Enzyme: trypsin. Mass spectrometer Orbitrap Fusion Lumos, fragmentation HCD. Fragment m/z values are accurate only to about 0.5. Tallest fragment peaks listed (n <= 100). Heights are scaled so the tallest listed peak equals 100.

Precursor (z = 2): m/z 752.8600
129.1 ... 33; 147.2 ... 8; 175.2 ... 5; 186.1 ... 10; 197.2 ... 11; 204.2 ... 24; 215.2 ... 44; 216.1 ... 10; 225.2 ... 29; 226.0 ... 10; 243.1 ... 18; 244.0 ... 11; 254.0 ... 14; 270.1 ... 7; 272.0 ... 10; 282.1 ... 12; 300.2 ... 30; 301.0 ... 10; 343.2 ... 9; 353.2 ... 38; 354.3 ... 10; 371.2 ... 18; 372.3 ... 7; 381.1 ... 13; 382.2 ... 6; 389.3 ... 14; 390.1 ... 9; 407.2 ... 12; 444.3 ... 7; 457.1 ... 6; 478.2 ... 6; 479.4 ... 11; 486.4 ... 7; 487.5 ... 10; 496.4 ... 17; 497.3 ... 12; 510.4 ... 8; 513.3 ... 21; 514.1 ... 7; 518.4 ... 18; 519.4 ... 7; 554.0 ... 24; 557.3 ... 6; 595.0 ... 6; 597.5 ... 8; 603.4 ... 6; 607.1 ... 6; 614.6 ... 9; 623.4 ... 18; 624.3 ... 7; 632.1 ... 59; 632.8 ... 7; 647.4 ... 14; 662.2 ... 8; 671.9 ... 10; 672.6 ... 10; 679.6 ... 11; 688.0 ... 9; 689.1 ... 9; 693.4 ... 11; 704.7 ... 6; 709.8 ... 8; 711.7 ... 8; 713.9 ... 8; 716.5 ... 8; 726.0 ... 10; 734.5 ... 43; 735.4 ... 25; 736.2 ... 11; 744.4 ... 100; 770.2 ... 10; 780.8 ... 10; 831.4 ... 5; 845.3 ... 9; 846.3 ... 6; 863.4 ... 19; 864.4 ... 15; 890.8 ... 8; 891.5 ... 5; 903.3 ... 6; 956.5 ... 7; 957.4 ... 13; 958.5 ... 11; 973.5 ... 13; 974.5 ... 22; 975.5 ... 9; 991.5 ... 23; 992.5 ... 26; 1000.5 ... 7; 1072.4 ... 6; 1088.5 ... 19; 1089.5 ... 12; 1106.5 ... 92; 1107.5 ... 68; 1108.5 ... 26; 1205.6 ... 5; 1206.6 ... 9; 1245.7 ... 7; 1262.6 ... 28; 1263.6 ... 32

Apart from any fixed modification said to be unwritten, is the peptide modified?
No, nothing to report.

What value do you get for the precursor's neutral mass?
1503.705 Da, the result of (m/z minus 1.00728) times 2.

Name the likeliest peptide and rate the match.
ELGVDQESEEGKGK
Posterior probability: 99%
Also possible: none

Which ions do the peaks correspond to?
129.1: y1-H2O
147.2: y1
186.1: y2-H2O
204.2: y2
215.2: a2
225.2: b2-H2O
243.1: b2
282.1: b3-H2O
300.2: b3
371.2: a4 or y4-H2O
381.1: b4-H2O
389.3: y4
486.4: a5
496.4: y9^2+ or b5-H2O
518.4: y5
519.4: y5 iso1
554.0: y10^2+
603.4: y11^2+
632.1: y12^2+
647.4: y6
734.5: y7
735.4: y7 iso1
863.4: y8
973.5: y9-H2O
991.5: y9
1088.5: y10-H2O or a10
1106.5: y10
1107.5: y10 iso1
1205.6: y11
1245.7: y12-NH3
1262.6: y12